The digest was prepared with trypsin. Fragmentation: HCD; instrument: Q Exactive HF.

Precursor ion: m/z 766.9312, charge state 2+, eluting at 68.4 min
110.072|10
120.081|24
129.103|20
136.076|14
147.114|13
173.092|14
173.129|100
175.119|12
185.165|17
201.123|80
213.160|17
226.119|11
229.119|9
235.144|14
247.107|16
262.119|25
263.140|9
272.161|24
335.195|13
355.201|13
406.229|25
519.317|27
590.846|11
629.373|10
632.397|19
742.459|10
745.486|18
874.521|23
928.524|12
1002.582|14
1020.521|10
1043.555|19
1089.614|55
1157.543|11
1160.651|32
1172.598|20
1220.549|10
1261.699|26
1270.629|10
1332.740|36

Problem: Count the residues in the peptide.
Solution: 15 residues.

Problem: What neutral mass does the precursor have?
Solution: Subtract 1.00728 from the m/z and multiply the result by 2: 1531.848 Da.

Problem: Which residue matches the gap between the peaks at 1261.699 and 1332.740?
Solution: The residue matching the gap of 71.041 is alanine (A), residue mass 71.037.

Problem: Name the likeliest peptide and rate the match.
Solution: TVATASQEIIIASTK
Estimated confidence: near certain

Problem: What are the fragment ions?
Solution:
y1-H2O: 129.10
y1: 147.11
int(AT): 173.09
a2: 173.13
b2: 201.12
b3: 272.16
y3: 335.20
b4-H2O: 355.20
y4: 406.23
y5: 519.32
y6: 632.40
y7: 745.49
y8: 874.52
y9: 1002.58
y10: 1089.61
y11: 1160.65
y12: 1261.70
y13: 1332.74

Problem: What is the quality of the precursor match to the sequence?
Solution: With a calculated m/z of 766.9301, the error comes to +1.4 ppm.

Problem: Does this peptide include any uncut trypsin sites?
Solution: No, none.

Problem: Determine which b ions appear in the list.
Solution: b2 and b3.